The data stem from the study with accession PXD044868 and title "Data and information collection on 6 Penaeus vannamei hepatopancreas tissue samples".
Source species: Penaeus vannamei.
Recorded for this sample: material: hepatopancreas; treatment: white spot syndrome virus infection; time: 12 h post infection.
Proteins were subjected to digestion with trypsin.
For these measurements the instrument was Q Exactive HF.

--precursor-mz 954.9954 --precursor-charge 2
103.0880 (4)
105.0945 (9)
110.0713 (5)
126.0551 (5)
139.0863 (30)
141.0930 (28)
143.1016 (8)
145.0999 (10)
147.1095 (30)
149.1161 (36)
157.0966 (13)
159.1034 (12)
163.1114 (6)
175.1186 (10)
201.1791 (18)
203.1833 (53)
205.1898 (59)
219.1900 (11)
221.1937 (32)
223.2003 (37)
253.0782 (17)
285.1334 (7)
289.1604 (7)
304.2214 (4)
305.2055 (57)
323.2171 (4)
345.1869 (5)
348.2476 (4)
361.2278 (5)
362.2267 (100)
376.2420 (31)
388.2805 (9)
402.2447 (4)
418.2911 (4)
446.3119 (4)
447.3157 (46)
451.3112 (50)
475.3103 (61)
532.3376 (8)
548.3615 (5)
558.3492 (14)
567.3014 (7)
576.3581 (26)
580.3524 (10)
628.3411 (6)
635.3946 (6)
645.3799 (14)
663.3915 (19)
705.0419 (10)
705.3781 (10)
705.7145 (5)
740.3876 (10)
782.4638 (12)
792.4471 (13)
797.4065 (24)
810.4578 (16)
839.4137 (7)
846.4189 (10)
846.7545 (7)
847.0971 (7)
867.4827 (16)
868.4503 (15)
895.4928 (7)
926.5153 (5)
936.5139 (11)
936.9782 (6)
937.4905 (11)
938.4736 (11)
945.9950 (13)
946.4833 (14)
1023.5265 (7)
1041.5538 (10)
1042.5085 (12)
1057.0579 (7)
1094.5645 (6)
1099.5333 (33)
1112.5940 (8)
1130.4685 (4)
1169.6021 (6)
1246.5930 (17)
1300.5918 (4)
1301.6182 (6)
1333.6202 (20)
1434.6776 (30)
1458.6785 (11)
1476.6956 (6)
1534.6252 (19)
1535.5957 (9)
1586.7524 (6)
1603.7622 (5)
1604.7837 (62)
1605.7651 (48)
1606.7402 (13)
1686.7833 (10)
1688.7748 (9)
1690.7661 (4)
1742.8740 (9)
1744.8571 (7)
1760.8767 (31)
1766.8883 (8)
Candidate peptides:
#1 [+304.2054]-GITSFGSSAGC[+57.0215]EK[+304.2054] (confidence 99%)
Mods: an iTRAQ 8-plex tag on the N-terminus, carbamidomethylation on C11 and an iTRAQ 8-plex tag on K13
Chemical formula: C67[13C]14H133N21[15N]2O27S
Calculated mass: 1907.9872 Da
Intensity explained: 40%
Bond coverage: 11 of 12
Peaks accounted for: b1 at 362.2267, a2 at 447.3157, y1 at 451.3112, b2 at 475.3103, a3 at 548.3615, b3-H2O at 558.3492, b3 at 576.3581, y2 at 580.3524, a4 at 635.3946, b4-H2O at 645.3799, b4 at 663.3915, y3 at 740.3876, a5 at 782.4638, b5-H2O at 792.4471, y4 at 797.4065, b5 at 810.4578, b6 at 867.4827, y5 at 868.4503, b7-H2O at 936.5139, precursor-H2O++ at 945.9950, precursor-NH3++ at 946.4833, b8-H2O at 1023.5265, b8 at 1041.5538, y7 at 1042.5085, b9-H2O at 1094.5645, y8 at 1099.5333, b9 at 1112.5940, b10 at 1169.6021, y9 at 1246.5930, y10 at 1333.6202, y11 at 1434.6776, b12 at 1458.6785